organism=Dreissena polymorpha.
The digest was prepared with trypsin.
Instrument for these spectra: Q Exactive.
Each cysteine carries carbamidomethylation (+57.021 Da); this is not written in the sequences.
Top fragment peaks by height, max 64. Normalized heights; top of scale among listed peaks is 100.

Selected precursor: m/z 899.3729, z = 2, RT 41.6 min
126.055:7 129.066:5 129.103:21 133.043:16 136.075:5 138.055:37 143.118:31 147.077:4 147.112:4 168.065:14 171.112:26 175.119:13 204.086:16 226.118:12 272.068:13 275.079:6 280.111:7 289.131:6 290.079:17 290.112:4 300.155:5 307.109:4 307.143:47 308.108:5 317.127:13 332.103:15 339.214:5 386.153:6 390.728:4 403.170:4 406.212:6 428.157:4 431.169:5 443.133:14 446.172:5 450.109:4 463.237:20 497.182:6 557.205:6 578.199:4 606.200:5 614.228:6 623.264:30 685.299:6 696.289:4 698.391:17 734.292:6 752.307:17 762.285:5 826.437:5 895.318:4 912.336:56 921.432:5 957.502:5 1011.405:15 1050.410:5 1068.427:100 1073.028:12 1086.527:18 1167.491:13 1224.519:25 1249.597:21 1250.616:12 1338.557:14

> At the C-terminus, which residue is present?
It is lysine (K).

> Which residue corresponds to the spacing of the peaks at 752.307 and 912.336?
Peak-to-peak difference 160.029; matches cysteine (C) with carbamidomethylation, residue mass 160.031.

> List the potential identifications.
{"GLECNGVGVCECGVCK": "secure, 99%"}

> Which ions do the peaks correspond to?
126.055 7 unassigned
129.066 5 unassigned
129.103 21 y1-H2O
133.043 16 imm. C(cam)
136.075 5 unassigned
138.055 37 unassigned
143.118 31 a2
147.077 4 unassigned
147.112 4 y1
168.065 14 unassigned
171.112 26 b2
175.119 13 unassigned
204.086 16 unassigned
226.118 12 unassigned
272.068 13 internal EC-H2O
275.079 6 internal CN
280.111 7 unassigned
289.131 6 y2-H2O
290.079 17 internal EC
290.112 4 unassigned
300.155 5 b3
307.109 4 unassigned
307.143 47 y2
308.108 5 unassigned
317.127 13 internal GVC
332.103 15 internal CNG
339.214 5 unassigned
386.153 6 unassigned
390.728 4 unassigned
403.170 4 unassigned
406.212 6 y3
428.157 4 unassigned
431.169 5 internal CNGV
443.133 14 unassigned
446.172 5 internal GVCE
450.109 4 internal CEC
463.237 20 y4
497.182 6 unassigned
557.205 6 b5-NH3
578.199 4 unassigned
606.200 5 unassigned
614.228 6 b6-NH3
623.264 30 y5
685.299 6 unassigned
696.289 4 unassigned
698.391 17 unassigned
734.292 6 y6-H2O
752.307 17 y6
762.285 5 unassigned
826.437 5 unassigned
895.318 4 y7-NH3
912.336 56 y7
921.432 5 unassigned
957.502 5 unassigned
1011.405 15 y8
1050.410 5 y9-H2O
1068.427 100 y9
1073.028 12 unassigned
1086.527 18 unassigned
1167.491 13 y10
1224.519 25 y11
1249.597 21 unassigned
1250.616 12 unassigned
1338.557 14 y12

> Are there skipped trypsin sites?
No.